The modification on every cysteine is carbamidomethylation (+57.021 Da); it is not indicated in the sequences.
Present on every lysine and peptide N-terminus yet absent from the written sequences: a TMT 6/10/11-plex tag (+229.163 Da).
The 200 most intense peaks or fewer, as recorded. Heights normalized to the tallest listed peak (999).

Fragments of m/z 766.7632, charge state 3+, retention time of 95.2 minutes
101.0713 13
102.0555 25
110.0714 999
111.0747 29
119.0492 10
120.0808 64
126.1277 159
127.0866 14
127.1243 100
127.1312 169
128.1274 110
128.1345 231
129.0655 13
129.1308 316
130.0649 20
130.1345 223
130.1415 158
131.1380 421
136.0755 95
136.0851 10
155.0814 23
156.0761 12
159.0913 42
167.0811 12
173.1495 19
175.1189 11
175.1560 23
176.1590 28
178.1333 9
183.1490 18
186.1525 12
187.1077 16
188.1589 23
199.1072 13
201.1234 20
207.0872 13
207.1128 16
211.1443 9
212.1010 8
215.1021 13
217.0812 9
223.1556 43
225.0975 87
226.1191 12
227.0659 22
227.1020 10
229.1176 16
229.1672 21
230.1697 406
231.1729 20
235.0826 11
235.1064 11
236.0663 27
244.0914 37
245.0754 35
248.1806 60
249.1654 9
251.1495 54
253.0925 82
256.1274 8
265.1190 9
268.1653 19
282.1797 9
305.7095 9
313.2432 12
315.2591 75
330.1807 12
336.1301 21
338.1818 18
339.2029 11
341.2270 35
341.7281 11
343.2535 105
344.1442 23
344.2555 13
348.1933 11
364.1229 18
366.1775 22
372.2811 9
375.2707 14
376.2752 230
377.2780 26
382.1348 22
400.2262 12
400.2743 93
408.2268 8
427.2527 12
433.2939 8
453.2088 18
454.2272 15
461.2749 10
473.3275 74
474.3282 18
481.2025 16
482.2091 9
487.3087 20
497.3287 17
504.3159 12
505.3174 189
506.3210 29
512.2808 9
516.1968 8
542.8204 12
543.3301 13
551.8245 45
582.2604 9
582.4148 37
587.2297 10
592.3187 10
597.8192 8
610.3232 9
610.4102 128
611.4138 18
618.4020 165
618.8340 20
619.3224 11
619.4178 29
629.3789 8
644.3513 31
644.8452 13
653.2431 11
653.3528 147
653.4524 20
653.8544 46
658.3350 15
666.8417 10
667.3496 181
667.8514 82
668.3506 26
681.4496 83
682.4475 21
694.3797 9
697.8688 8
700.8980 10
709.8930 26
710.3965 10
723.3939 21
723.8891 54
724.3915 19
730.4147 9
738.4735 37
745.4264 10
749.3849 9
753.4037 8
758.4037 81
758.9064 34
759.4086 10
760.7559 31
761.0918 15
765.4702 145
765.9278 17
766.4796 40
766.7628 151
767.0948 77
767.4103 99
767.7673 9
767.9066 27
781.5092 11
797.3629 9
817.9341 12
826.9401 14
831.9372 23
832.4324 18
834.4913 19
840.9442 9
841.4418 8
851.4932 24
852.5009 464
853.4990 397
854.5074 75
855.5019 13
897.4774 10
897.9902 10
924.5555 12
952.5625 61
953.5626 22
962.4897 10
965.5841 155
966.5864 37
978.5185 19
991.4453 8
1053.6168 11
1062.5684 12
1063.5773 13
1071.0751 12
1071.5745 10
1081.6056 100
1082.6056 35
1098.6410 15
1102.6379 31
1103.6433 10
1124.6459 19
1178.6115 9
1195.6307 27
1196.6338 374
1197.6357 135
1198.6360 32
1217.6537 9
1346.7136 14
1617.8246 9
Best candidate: LGPLAGDVEDHLSFLEK
Assignment confidence: secure
Mods: only the fixed ones | Molecular formula: C99[13C]8H170N22[15N]2O31 | Error: +0.2 ppm | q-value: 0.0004 | Source protein: Apolipoprotein A-IV (APOA4, Q32PJ2) | Protein positions: 329-345 | Organism: Bos taurus
Peak labels: 101.0713 int AG-CO | 102.0555 imm E | 110.0714 imm H | 111.0747 imm H isotope | 120.0808 imm F | 126.1277 reporter ion | 127.0866 int GP-CO | 127.1243 reporter ion | 127.1312 reporter ion | 128.1274 reporter ion | 128.1345 reporter ion | 129.0655 int AG | 129.1308 reporter ion | 130.1345 reporter ion | 130.1415 reporter ion | 131.1380 reporter ion | 155.0814 int GP | 183.1490 int PL-CO | 187.1077 int DV-CO | 201.1234 int LS | 207.1128 int SF-CO | 211.1443 int PL | 215.1021 int DV | 217.0812 int ED-CO | 223.1556 int HL-CO | 225.0975 int DH-CO | 227.0659 int ED-H2O | 229.1176 int VE | 230.1697 whole tag | 231.1729 whole tag isotope | 235.1064 int SF | 244.0914 int AGD | 245.0754 int ED | 251.1495 int HL | 253.0925 int DH | 268.1653 int GPL | 282.1797 int PLA | 315.2591 a1 | 330.1807 int LSF-H2O | 338.1818 int HLS | 339.2029 int GPLA | 343.2535 b1 | 344.1442 int DVE | 344.2555 b1 isotope | 348.1933 int LSF | 364.1229 int EDH-H2O | 366.1775 int DHL | 372.2811 a2 | 376.2752 y1 | 377.2780 y1 isotope | 382.1348 int EDH | 400.2743 b2 | 453.2088 int DHLS | 454.2272 int PLAGD | 461.2749 int LSFL | 481.2025 int VEDH | 482.2091 int VEDH isotope | 487.3087 y2-H2O | 497.3287 b3 | 505.3174 y2 | 506.3210 y2 isotope | 542.8204 y7-H2O++ | 551.8245 y7++ | 582.4148 a4 | 610.4102 b4 | 611.4138 b4 isotope | 618.4020 y3 | 653.4524 a5 | 667.3496 b11++ | 667.8514 b11++ isotope | 668.3506 b11++ 2nd isotope | 681.4496 b5 | 682.4475 b5 isotope | 723.3939 y10++ | 723.8891 b12++ | 724.3915 b12++ isotope | 738.4735 b6 | 758.4037 b13-H2O++ | 758.9064 b13-H2O++ isotope | 759.4086 b13-H2O++ 2nd isotope | 760.7559 precursor-H2O+++ | 761.0918 precursor-H2O+++ isotope | 766.7628 precursor+++ | 767.0948 precursor+++ isotope | 831.9372 b14-H2O++ | 832.4324 b14-H2O++ isotope | 834.4913 y5-H2O | 840.9442 b14++ | 841.4418 b14++ isotope | 852.5009 y5 | 853.4990 y5 isotope | 854.5074 y5 2nd isotope | 897.4774 b15++ | 952.5625 b8 | 953.5626 b8 isotope | 965.5841 y6 | 966.5864 y6 isotope | 978.5185 y16++ | 1053.6168 a9 | 1081.6056 b9 | 1082.6056 b9 isotope | 1102.6379 y7 | 1103.6433 y7 isotope | 1178.6115 b10-H2O | 1196.6338 b10 | 1197.6357 b10 isotope | 1198.6360 b10 2nd isotope | 1346.7136 y9 | 1617.8246 y12

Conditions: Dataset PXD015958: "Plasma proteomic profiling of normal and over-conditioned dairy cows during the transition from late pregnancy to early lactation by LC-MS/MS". The sample is from Bos taurus. Proteins were cut into peptides with trypsin. Run on Q Exactive Plus.